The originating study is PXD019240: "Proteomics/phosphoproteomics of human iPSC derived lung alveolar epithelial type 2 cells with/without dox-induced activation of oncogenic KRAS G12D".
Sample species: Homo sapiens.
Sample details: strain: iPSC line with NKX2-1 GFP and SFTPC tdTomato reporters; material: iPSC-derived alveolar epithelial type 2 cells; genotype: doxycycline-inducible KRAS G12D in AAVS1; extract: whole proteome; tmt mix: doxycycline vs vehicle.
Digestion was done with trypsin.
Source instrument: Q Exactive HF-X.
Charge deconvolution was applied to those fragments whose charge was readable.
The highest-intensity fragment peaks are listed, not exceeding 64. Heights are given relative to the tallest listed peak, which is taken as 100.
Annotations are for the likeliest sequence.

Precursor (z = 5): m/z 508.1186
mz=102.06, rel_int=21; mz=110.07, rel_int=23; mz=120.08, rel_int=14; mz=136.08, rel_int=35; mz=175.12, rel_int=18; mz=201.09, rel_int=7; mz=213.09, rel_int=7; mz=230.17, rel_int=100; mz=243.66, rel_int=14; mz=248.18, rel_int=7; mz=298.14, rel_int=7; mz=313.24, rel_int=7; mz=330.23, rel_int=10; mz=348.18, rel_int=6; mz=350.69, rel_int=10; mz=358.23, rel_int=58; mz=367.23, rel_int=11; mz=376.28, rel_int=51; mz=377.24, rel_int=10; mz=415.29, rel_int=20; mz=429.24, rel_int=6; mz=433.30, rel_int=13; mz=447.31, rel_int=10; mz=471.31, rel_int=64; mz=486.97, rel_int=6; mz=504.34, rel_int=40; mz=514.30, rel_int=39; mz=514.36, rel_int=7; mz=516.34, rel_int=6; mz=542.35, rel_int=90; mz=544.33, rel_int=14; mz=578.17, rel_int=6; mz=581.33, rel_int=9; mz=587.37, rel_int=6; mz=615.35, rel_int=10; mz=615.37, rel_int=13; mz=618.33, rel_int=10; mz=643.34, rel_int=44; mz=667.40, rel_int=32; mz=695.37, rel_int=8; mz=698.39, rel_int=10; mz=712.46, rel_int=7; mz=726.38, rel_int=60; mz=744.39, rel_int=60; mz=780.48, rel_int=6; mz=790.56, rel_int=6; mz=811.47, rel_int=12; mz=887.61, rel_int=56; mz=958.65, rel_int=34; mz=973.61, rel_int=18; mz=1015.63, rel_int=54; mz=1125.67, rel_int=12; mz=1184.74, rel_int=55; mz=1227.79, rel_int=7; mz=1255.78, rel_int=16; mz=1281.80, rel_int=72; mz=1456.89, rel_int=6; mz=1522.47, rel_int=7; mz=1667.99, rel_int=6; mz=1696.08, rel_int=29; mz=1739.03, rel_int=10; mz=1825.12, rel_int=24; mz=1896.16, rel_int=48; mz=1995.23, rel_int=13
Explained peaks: 230.17 whole tag | 542.35 b3 | 1281.80 y8 | 471.31 b2 | 358.23 b1 | 887.61 y4 | 1184.74 y7 | 376.28 y1 | 1896.16 y12 | 958.65 y5 | 1696.08 y10 | 1825.12 y11 | 102.06 immonium E | 415.29 y2-H2O | 1255.78 b8 | 544.33 internal EGK[TMT6plex] | 615.37 internal AEGK[TMT6plex] | 1995.23 y13 | 433.30 y2 | 330.23 a1 | 298.14 internal PEA | 712.46 b5 | 201.09 internal AE | 514.36 a3 | 1227.79 a8 | 790.56 y3
Hits:
1. [TMT6plex]-QLAVAEGK[TMT6plex]PPEAPK[TMT6plex]GK[TMT6plex] - high, 99%
Modified residues: a TMT 6/10/11-plex tag on the N-terminus, a TMT 6/10/11-plex tag on K8, a TMT 6/10/11-plex tag on K14 and a TMT 6/10/11-plex tag on K16 | Molecular formula: C104[13C]16H202N24[15N]4O30 | Mass error: +0.2 ppm | Intensity explained: 56% | Cleavages seen: 13 of 15 | From protein: Methionine--tRNA ligase, cytoplasmic (MARS1, P56192) | Residues: 882-897 | Protein's organism: Homo sapiens | Neutral mass: 2535.557 Da